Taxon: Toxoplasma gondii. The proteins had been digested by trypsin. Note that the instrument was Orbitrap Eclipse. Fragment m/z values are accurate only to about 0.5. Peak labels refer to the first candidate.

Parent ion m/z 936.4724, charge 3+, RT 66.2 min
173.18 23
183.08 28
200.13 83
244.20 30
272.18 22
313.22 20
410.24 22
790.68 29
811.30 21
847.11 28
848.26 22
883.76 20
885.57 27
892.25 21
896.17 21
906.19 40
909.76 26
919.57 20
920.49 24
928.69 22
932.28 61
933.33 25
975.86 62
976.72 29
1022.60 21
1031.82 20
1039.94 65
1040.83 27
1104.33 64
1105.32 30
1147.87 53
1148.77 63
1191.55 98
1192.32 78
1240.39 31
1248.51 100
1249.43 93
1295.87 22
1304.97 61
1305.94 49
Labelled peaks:
272.18 → y2
1191.55 → y10
790.68 → y13++
847.11 → y14++
932.28 → y16++
975.86 → y17++
1039.94 → y18++
1104.33 → y19++
1147.87 → y20++
1248.51 → y22++
1304.97 → y23++
200.13 → b2
313.22 → b3
1295.87 → y23-H2O++
183.08 → b2-NH3
410.24 → b4-NH3
Possible sequences:
1. AQLNSSEQSGLLTTWEEAHRPLSPR, probability 0.99
Modifications: none | Chemical formula: C120H191N37O41 | Backbone bonds with an ion: 11 of 24 | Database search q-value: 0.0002 | Taxon: Toxoplasma gondii | Observed mass: 2806.395 Da